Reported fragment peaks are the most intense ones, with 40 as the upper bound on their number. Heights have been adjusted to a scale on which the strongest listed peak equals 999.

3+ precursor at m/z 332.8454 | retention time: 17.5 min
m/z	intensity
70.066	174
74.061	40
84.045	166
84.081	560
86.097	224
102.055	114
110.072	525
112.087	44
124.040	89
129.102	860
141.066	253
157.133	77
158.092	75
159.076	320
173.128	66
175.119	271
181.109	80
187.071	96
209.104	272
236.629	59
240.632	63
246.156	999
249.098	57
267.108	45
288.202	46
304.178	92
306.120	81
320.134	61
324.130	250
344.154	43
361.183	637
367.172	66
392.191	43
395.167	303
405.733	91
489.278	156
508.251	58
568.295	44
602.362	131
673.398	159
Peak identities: [(246.16, "y2"), (361.18, "y3"), (84.08, "immonium K-NH3"), (110.07, "immonium H"), (159.08, "a2"), (395.17, "b4"), (209.10, "int HA"), (175.12, "y1"), (324.13, "b3"), (86.10, "immonium L/I"), (84.05, "immonium E-H2O"), (673.40, "y6"), (489.28, "y4"), (602.36, "y5"), (102.06, "immonium E"), (187.07, "b2"), (405.73, "y7²⁺"), (306.12, "b3-H2O"), (181.11, "int HA-CO"), (158.09, "y1-NH3"), (367.17, "a4"), (236.63, "y4-NH3²⁺"), (508.25, "b5"), (249.10, "int EH-H2O"), (267.11, "int EH"), (112.09, "immonium R-NH3"), (344.15, "y3-NH3")]
Top candidate: GEHAIKDAR
P(correct): 50%
Alternative assignments: GEHALKDAR [50%]
Mass alone cannot separate the I and L versions.

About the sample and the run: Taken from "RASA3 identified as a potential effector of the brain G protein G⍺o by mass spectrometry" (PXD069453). The sample material stems from Mus musculus. Sample details: material: whole brain lysate immunoprecipitate; treatment: anti-Gαo IP, GTPγS; dose: 100 µM nucleotide; extract: gel plug in-gel tryptic digest. Proteolysis: trypsin. Acquisition: HCD on Q Exactive Plus.